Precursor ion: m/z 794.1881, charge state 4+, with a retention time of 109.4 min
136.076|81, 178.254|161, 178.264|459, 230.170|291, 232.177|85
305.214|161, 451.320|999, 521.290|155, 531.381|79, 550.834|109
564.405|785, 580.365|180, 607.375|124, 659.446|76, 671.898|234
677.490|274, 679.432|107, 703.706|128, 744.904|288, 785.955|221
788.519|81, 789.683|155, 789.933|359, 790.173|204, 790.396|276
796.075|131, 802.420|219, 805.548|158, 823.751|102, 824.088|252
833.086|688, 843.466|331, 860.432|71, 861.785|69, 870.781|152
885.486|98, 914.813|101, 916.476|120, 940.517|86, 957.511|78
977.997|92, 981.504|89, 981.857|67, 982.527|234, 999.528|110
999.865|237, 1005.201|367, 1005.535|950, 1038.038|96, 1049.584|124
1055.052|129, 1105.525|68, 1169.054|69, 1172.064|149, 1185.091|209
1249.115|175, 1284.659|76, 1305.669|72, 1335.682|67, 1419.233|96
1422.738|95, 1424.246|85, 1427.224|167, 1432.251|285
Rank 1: [TMTpro]-SEFK[TMTpro]LELDDVTSNMEQIIK[TMTpro] plus a sodium ion in place of a proton (+21.982 Da), site not determined [90%]
Labelled peaks: 451.320 y1, 564.405 y2, 789.933 prec-17^4, 843.466 b9^2, 744.904 y10^2, 677.490 y3, 671.898 b6^2, 785.955 b8^2, 802.420 y11^2, 1185.091 b15^2, 1249.115 b16^2, 305.214 intact tag, 805.548 y4, 521.290 b2, 789.683 prec-18^4, 607.375 b5^2, 916.476 y13^2, 550.834 b4^2, 788.519 y4-17, 1305.669 b17^2

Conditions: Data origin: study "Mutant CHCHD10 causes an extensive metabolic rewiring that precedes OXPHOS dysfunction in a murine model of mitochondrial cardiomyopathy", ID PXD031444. Sample: Mus musculus. Enzyme: trypsin. Acquisition: HCD on Orbitrap Fusion Lumos.